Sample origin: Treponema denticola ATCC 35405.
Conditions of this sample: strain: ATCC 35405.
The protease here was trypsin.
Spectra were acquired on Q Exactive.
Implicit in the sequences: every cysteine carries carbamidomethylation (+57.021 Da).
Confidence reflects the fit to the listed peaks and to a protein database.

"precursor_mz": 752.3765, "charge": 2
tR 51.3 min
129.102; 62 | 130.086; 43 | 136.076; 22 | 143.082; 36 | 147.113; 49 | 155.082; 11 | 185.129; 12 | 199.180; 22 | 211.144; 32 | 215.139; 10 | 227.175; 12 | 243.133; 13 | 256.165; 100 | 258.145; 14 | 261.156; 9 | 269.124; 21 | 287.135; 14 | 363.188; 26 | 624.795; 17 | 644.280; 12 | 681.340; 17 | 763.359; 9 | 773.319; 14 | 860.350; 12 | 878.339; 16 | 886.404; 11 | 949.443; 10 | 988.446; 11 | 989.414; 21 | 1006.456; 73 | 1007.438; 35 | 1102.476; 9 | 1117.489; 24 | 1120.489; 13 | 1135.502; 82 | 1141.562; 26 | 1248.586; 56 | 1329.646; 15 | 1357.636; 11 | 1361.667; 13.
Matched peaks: 147.11 = y1 +K | 363.19 = y3 +SE | 763.36 = y6 +RED | 949.44 = y7 +W | 1006.46 = y8 +G | 1135.50 = y9 +E | 1248.59 = y10 +L | 624.80 = y10(2+) | 1361.67 = y11 +L | 681.34 = y11(2+) | 143.08 = b2 +AA | 256.17 = b3 +L | 1141.56 = b10 | 1357.64 = b12 +SE | 129.10 = y1-H2O | 130.09 = y1-NH3 | 258.15 = y2-H2O | 988.45 = y8-H2O | 1117.49 = y9-H2O | 1329.65 = a12 | 185.13 = int AL | 199.18 = int LL-CO | 215.14 = int LE-CO | 227.18 = int LL | 243.13 = int LE
ID: AALLEGWREDSEK
Posterior probability: 99%
Modified residues: none
Chemical formula: C65H102N18O23
Error: +1.3 ppm
Intensity explained: 75%
Protein match: Trigger factor (tig, Q73M39)
Protein positions: 351-363